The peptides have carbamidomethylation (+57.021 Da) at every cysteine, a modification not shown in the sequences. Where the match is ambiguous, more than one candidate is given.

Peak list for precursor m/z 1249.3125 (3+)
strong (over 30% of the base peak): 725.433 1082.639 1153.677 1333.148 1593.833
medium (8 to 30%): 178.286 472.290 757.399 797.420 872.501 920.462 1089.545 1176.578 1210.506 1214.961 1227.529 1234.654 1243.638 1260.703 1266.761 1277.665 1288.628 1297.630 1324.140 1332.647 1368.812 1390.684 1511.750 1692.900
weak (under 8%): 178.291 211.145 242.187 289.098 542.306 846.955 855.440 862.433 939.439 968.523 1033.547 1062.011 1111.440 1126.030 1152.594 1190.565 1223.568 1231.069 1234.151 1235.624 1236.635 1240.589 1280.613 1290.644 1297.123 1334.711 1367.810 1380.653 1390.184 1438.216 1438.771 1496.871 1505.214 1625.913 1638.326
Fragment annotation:
y4: 472.290
y7 +PGV: 725.433
y8 +F: 872.501
y10 +PL: 1082.639
y11 +A: 1153.677
y12 +L: 1266.761
y13 +T: 1367.810
b2 +QC: 289.098
b11: 1227.529
b21++: 1126.030
b23++ +QT: 1240.589
b24++ +L: 1297.123
b25++ +A: 1332.647
b10-NH3: 1111.440
b11-NH3: 1210.506
b25-NH3++: 1324.140
parent-NH3+++: 1243.638
int PL: 211.145
y13 M+1: 1368.812
Leading candidate: QCPSCGSTHLVPVGLGTEQLEQTLAPLFPGVPISR - 0.90
Modifications: only the fixed ones | Formula: C164H265N45O51S2 | Share of listed intensity explained: 45% | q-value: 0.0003 | From protein: Replication restart protein PriA (priA, P17888) | Position in protein: 475-509 | Protein's organism: Escherichia coli | Observed mass: 3744.916 Da

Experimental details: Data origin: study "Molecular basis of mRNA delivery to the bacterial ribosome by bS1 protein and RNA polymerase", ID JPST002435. The specimen is from Escherichia coli. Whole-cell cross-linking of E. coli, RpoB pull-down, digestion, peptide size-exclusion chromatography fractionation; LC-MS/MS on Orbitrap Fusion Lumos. Experimental condition: fraction: peptide SEC fraction 5. Cleavage enzyme: trypsin. Acquired on Orbitrap Fusion Lumos with HCD.